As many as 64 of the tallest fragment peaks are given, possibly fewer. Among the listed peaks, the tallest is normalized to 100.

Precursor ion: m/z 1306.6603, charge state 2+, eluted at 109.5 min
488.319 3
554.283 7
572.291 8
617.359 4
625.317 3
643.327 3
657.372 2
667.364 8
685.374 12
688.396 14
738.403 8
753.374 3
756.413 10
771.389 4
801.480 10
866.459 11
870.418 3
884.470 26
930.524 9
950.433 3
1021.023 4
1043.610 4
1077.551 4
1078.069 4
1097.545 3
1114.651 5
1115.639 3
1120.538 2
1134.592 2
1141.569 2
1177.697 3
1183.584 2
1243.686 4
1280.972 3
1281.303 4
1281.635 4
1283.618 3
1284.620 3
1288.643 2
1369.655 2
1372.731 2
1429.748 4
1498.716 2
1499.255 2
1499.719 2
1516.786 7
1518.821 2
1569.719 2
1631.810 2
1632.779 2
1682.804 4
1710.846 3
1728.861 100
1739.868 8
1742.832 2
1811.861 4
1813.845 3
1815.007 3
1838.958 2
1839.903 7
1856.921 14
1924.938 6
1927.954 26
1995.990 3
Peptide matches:
  TEDLLIAQPDSGEQ[Deamidated]ALEIAETLVR: 0.98
Modifications: deamidation on Q14; Formula: C112H186N28O43; Calculated mass: 2611.3229 Da; Bond coverage: 16 of 23; Measured neutral mass: 2611.306 Da; Order not shown by the fragments: T1-L5, T21-R24
Assigned peaks: 488.319 = y(4) | 554.283 = b(5)-H2O | 572.291 = b(5) | 617.359 = y(5) | 667.364 = b(6)-H2O | 685.374 = b(6) | 688.396 = y(6) | 738.403 = b(7)-H2O | 756.413 = b(7) | 801.480 = y(7) | 866.459 = b(8)-H2O | 884.470 = b(8) | 930.524 = y(8) | 1021.023 = y(19)++ | 1043.610 = y(9) | 1114.651 = y(10) | 1183.584 = b(11) | 1243.686 = y(11) | 1369.655 = b(13) | 1372.731 = y(12) | 1429.748 = y(13) | 1516.786 = y(14) | 1569.719 = b(15) | 1631.810 = y(15) | 1682.804 = b(16) | 1710.846 = y(16)-H2O | 1728.861 = y(16) | 1811.861 = b(17) | 1839.903 = y(17)-NH3 | 1856.921 = y(17) | 1924.938 = b(18) | 1927.954 = y(18) | 1995.990 = b(19)

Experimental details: Digest: trypsin. The mass spectrometer used was LTQ Orbitrap Velos, with CID as the fragmentation method.